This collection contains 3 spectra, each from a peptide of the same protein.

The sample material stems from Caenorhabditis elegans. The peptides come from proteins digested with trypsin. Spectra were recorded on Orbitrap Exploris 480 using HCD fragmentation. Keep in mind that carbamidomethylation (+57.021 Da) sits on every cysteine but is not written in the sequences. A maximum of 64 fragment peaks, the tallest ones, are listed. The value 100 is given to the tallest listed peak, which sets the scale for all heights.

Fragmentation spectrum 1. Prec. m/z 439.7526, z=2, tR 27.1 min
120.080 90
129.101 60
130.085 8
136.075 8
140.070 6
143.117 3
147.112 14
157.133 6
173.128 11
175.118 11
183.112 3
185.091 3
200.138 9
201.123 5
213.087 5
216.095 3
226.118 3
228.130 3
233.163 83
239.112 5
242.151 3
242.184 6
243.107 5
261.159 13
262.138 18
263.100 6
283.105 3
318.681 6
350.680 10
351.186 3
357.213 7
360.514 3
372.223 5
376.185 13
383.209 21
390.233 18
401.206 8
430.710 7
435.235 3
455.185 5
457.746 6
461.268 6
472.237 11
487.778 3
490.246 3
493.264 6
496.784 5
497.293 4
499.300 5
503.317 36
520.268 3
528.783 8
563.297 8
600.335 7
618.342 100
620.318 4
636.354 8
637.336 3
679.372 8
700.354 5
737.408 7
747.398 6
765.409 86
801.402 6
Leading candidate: LFDLKDK
ID confidence: near certain, 99%
Ions assigned: 120.08 = imm F, 129.10 = y1-H2O, 130.09 = y1-NH3, 147.11 = y1, 233.16 = a2, 242.18 = internal LK, 261.16 = b2, 262.14 = y2, 263.10 = internal FD, 357.21 = internal DLK, 372.22 = y3-H2O, 376.19 = b3, 383.21 = y6++, 390.23 = y3, 472.24 = internal DLKD, 503.32 = y4, 600.34 = b5-NH3, 618.34 = y5, 747.40 = y6-H2O, 765.41 = y6

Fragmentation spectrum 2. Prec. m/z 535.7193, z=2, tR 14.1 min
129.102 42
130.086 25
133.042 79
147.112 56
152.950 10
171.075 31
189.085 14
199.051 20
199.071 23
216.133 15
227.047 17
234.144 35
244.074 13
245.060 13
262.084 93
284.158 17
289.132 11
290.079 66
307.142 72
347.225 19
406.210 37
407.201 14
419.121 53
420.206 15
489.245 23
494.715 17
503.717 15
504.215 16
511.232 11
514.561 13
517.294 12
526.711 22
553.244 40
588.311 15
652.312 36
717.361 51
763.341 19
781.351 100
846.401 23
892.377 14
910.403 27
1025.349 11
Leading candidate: CEEVM(ox)VCK
ID confidence: near certain, 99%
Ions assigned: 129.10 = y1-H2O, 130.09 = y1-NH3, 133.04 = a1, 147.11 = y1, 262.08 = a2, 289.13 = y2-H2O, 290.08 = b2, 307.14 = y2, 406.21 = y3, 419.12 = b3, 489.25 = y4-CH4SO, 503.72 = parent-CH4SO++, 504.22 = parent-CH4SO++ M+1, 526.71 = parent-H2O++, 553.24 = y4, 588.31 = y5-CH4SO, 652.31 = y5, 717.36 = y6-CH4SO, 763.34 = y6-H2O, 781.35 = y6, 846.40 = y7-CH4SO, 892.38 = y7-H2O, 910.40 = y7

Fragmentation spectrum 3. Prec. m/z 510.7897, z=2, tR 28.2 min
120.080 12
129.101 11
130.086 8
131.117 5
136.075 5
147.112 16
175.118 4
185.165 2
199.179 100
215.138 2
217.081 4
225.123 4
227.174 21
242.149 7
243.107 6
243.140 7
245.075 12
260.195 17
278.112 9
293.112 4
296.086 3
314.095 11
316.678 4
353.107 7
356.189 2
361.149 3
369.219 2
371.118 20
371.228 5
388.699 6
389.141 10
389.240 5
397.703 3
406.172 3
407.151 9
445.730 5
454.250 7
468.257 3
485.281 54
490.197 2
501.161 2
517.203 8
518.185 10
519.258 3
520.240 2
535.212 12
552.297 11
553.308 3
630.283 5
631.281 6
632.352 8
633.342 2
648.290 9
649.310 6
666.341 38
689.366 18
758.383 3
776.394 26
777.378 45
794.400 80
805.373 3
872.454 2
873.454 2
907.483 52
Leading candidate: ILQNYEIK
ID confidence: near certain, 99%
Ions assigned: 129.10 = y1-H2O, 130.09 = y1-NH3, 136.08 = imm Y, 147.11 = y1, 199.18 = a2, 227.17 = b2, 242.15 = internal LQ, 243.11 = internal QN, 260.20 = y2, 278.11 = internal NY, 293.11 = internal YE, 356.19 = internal LQN, 371.23 = y3-H2O, 388.70 = y6-H2O++, 389.14 = internal NYE-H2O, 389.24 = y3, 397.70 = y6++, 406.17 = internal QNY, 407.15 = internal NYE, 445.73 = y7-NH3++, 454.25 = y7++, 520.24 = internal NYEI, 535.21 = internal QNYE, 552.30 = y4, 649.31 = y5-NH3, 666.34 = y5, 776.39 = y6-H2O, 777.38 = y6-NH3, 794.40 = y6, 907.48 = y7

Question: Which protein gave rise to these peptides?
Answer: Succinate--CoA ligase [ADP-forming] subunit beta, mitochondrial (suca-1, P53588).

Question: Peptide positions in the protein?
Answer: ILQNYEIK (34-41), CEEVMVCK (123-130), LFDLKDK (259-265).

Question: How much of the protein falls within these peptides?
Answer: In residues: 23 of 435, or 5%.